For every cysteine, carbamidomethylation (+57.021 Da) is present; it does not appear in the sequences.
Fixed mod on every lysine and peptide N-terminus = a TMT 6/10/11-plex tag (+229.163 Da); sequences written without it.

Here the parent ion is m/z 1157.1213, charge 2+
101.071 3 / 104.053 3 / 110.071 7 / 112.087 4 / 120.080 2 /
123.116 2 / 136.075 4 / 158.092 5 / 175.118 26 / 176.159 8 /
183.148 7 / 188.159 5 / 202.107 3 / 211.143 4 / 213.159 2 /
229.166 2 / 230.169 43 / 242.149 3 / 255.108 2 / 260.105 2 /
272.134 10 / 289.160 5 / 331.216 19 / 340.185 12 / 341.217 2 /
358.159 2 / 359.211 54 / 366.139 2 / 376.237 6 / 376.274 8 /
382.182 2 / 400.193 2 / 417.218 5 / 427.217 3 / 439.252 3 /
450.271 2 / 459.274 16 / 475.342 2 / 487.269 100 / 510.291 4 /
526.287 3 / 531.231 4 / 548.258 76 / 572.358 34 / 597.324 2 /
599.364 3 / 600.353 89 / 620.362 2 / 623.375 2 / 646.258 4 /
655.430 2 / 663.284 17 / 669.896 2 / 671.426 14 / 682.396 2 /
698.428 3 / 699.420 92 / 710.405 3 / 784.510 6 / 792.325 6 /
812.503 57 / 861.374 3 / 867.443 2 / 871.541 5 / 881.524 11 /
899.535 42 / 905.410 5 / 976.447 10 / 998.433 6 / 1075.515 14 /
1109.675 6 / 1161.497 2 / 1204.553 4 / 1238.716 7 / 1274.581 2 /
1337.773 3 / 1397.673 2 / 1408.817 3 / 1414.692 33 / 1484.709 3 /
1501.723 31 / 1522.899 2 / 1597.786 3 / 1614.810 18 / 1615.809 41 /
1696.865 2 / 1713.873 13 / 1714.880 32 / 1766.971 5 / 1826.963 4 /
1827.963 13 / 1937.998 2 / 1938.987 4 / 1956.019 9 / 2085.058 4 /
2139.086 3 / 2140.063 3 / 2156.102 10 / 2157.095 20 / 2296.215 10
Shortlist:
1. EQIVLSPIEVAIEDMQNR	confident
Modifications: only the fixed ones
Chemical formula: C97[13C]4H170N25[15N]O33S
Intensity explained: 80%
Cleavages seen: 16 of 17
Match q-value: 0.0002
Organism: Nematostella vectensis
Interpreted peaks: 487.269 b2, 699.420 b4, 600.353 b3, 548.258 y4, 812.503 b5, 359.211 b1, 230.169 tag ion, 899.535 b6, 572.358 a3, 1414.692 y12, 1501.723 y13, 175.118 y1, 331.216 a1, 1614.810 y14, 663.284 y5, 459.274 a2, 1075.515 y9, 671.426 a4, 1713.873 y15, 340.185 PIE internal, 881.524 b6-H2O, 976.447 y8, 272.134 y2-NH3, 1238.716 b9, 183.148 PI-CO internal, 1109.675 b8, 784.510 a5, 792.325 y6, 905.410 y7, 871.541 a6, 158.092 y1-NH3, 417.218 y3, 289.160 y2, 1938.987 y17-NH3+i, 1826.963 y16, 1204.553 y10, 531.231 y4-NH3, 510.291 PIEVA internal, 646.258 y5-NH3, 211.143 PI internal, 112.087 R-NH3 immonium, 439.252 PIEV internal, 242.149 QI internal, 1484.709 y13-NH3, 1408.817 b11, 104.053 M immonium, 427.217 SPIE internal, 1337.773 b10, 101.071 Q immonium, 1597.786 y14-NH3, 260.105 MQ internal, 358.159 IED internal, 213.159 IV internal, 682.396 b4-NH3, 400.193 y3-NH3, 1937.998 y17-NH3, 1397.673 y12-NH3, 341.217 QIV internal, 623.375 PIEVAI internal

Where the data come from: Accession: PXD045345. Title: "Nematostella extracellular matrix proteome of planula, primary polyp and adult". Sample from Nematostella vectensis. Conditions of this sample: material: decellularized mesoglea (extracellular matrix). Proteolytic enzyme: trypsin. Run on Q Exactive.